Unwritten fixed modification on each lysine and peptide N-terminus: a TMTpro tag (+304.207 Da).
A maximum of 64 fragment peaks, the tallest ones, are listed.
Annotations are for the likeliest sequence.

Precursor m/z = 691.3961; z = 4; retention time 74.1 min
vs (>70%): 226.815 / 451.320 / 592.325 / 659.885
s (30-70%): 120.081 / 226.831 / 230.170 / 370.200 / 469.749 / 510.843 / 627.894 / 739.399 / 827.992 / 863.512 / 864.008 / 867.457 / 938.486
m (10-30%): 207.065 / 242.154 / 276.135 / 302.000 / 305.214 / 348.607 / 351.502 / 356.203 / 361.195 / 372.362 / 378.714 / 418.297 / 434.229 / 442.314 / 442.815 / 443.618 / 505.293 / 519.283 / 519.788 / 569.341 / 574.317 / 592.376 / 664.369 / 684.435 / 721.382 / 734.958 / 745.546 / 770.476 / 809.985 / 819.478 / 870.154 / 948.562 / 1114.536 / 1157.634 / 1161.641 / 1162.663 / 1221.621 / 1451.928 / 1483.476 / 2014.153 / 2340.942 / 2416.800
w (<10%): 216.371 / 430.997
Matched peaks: 451.320 is y1 | 442.314 is y2++ | 510.843 is y3++ | 592.376 is y4++ | 627.894 is y5++ | 684.435 is y6++ | 734.958 is y7++ | 770.476 is y8++ | 827.992 is y9++ | 863.512 is y10++ | 948.562 is y12++ | 505.293 is b2 | 592.325 is b3 | 739.399 is b4 | 867.457 is b5 | 938.486 is b6 | 819.478 is y9-NH3++ | 574.317 is b3-H2O | 721.382 is b4-H2O | 276.135 is int(FQ) | 120.081 is imm. F | 305.214 is intact tag | 442.815 is y2++ 13C | 864.008 is y10++ 13C
ID: AESFQAVADATLAYHKK (99%)
PTMs: only the fixed ones
Calculated mass: 2761.5585 Da
Error: -1.1 ppm
Share of listed intensity explained: 50%
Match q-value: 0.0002
Neutral mass: 2761.555 Da

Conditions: For digestion, trypsin was used. These spectra were measured on Orbitrap Fusion Lumos.